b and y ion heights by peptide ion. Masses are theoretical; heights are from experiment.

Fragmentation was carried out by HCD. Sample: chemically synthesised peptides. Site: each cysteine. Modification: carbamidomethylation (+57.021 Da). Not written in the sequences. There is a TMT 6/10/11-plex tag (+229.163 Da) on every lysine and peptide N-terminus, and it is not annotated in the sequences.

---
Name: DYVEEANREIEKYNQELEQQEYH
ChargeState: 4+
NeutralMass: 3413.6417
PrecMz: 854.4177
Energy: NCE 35
productMz: [156.077,319.140,345.197,448.183,508.260,603.801,607.329,645.679,668.323,700.033,736.371,738.048,780.734,789.386,823.748,861.443,865.414,904.457,947.143,989.829,1024.158,1032.844,1087.198,1235.119]
height: [999,270,100,30,40,20,40,20,20,20,40,40,40,20,150,80,30,130,80,80,20,120,40,10]
ion: ["y1","y2","b1","y3","b2","b8 2+","b3","b12 3+","b9 2+","b13 3+","b4","b14 3+","b15 3+","b11 2+","b16 3+","b17 3+","b5","b18 3+","b19 3+","b20 3+","y22 3+","b21 3+","b22 3+","b16 2+"]

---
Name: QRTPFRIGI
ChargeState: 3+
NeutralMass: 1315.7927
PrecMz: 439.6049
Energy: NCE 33
productMz: [120.081,132.102,189.123,257.669,308.192,351.719,358.229,402.242,430.253,458.309,480.293,593.356,605.377,702.430,803.477]
height: [20,50,70,180,80,90,50,999,50,20,20,20,70,260,80]
ion: ["F immonium","y1","y2","b2 2+","b3 2+","y6 2+","b1","y7 2+","b5 2+","y4","y8 2+","b8 2+","y5","y6","y7"]

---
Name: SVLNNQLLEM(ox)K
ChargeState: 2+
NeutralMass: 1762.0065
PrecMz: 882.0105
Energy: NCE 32
productMz: [317.202,376.276,416.271,523.311,529.355,643.398,652.354,757.441,765.438,878.522,885.499,998.583,1006.580,1111.667,1120.623,1234.666,1240.710,1347.750,1387.745,1446.819]
height: [726,636,999,272,666,484,212,394,212,121,636,575,61,424,91,121,394,91,30,30]
ion: ["b1","y1","b2","y2","b3","b4","y3","b5","y4","y5","b6","b7","y6","b8","y7","y8","b9","y9","b10","y10"]

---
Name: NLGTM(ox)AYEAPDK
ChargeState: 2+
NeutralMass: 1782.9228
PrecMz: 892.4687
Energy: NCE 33
productMz: [344.213,376.276,457.297,491.303,514.319,588.355,615.366,659.393,762.402,788.435,833.439,951.498,996.502,1022.536,1125.545,1196.582,1327.640,1408.662]
height: [460,999,270,30,140,569,150,290,40,90,40,60,20,60,40,40,20,20]
ion: ["b1","y1","b2","y2","b3","y3","b4","y4","b5","y5","b6","y6","b7","y7","b8","b9","y10","b11"]

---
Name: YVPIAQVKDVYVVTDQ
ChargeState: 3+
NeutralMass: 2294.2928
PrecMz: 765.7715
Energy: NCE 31
productMz: [147.076,262.103,363.151,393.234,462.219,492.302,561.288,679.434,702.439,736.948,773.476,786.482,868.013,917.548,967.082,1017.606,1075.119]
height: [666,333,222,111,111,389,55,222,166,611,111,777,999,999,611,111,222]
ion: ["y1","y2","y3","b1","y4","b2","y5","b8 2+","b4","b9 2+","b5","b10 2+","b11 2+","b12 2+","b13 2+","b14 2+","b15 2+"]

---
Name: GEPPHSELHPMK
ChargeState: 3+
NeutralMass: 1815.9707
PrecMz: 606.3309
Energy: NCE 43
productMz: [287.192,302.688,374.203,376.276,416.234,417.719,482.240,507.316,513.287,538.782,604.369,747.399]
height: [100,70,330,589,619,280,250,240,430,110,999,130]
ion: ["b1","y3 2+","b5 2+","y1","b2","b6 2+","b7 2+","y2","b3","b8 2+","y3","b5"]

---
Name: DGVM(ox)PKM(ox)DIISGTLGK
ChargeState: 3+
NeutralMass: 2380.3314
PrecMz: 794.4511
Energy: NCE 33
productMz: [345.197,376.276,402.219,433.297,501.287,546.381,551.820,647.429,648.322,682.851,704.450,739.393,791.482,795.935,867.515,904.567,1003.539,1017.651,1132.677]
height: [500,421,105,526,342,263,105,131,131,289,342,105,710,999,184,263,53,368,79]
ion: ["b1","y1","b2","y2","b3","y3","b6 2+","y4","b4","b8 2+","y5","b9 2+","y6","b10 2+","y12 2+","y7","b15 2+","y8","y9"]

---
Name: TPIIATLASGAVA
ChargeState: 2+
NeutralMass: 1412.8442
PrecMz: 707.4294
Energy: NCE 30
productMz: [189.123,331.218,541.355,654.439,725.476,826.524,939.608,1010.645,1097.677,1154.698,1225.735]
height: [285,95,285,428,523,999,476,380,95,95,285]
ion: ["y2","b1","b3","b4","b5","b6","b7","b8","b9","b10","b11"]